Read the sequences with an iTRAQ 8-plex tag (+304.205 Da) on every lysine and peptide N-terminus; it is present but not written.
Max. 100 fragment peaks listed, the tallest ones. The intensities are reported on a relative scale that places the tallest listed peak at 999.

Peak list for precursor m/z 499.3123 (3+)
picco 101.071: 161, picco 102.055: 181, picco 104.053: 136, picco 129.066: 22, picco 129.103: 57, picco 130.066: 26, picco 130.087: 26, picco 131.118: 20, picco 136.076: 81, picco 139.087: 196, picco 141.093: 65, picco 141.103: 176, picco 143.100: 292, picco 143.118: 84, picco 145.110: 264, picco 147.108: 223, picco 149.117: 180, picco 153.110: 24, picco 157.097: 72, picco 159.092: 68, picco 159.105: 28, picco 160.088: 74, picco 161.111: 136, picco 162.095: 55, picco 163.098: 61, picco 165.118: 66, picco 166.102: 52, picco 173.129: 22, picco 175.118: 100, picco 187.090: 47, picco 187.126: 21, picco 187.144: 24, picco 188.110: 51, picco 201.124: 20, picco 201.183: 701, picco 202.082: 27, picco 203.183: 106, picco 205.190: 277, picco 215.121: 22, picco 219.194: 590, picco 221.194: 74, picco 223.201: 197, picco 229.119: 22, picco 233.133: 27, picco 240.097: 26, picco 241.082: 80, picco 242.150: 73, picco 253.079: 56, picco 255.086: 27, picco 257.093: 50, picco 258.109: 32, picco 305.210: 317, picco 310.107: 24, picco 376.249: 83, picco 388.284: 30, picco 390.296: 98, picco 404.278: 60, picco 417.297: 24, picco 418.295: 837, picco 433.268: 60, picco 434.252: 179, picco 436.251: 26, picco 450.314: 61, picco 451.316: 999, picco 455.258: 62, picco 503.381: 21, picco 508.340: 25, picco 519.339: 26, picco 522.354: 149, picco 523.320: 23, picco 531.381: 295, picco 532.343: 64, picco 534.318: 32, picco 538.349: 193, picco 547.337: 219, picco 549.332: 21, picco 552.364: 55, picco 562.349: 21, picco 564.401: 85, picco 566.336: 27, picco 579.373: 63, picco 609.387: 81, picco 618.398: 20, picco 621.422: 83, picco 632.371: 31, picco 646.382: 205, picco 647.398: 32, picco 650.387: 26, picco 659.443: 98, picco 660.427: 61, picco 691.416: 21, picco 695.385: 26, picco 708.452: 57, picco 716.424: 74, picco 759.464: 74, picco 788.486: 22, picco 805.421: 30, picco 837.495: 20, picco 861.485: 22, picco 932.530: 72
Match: LLQESGIK (confident)
PTMs: only the fixed ones
Precursor mass error: -5.4 ppm
Share of listed intensity explained: 31%
Source protein: PurE domain-containing protein (A0A3Q1FVH4)
Precursor neutral mass: 1494.915 Da
Order not fixed by the main ion series: none
Assigned peaks:
  101.07 Q immonium
  102.06 E immonium
  305.21 intact tag
  390.30 a(1)
  418.30 b(1)
  451.32 y(1)
  503.38 a(2)
  531.38 b(2)
  564.40 y(2)
  621.42 y(3)
  659.44 b(3)
  708.45 y(4)
  788.49 b(4)
  837.50 y(5)
  932.53 b(6)

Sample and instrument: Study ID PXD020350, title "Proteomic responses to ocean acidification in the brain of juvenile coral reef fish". Origin (species): Acanthochromis polyacanthus. Recorded for this sample: material: whole brain; time: juvenile, 5 weeks old; extract: protein, tryptic peptides, SCX fractionated; mixed channels: control and elevated CO2 (short-term, long-term, inter-generational) for sensitive and tolerant parental phenotypes. Proteins were cut into peptides with trypsin. Instrument used: Q Exactive HF.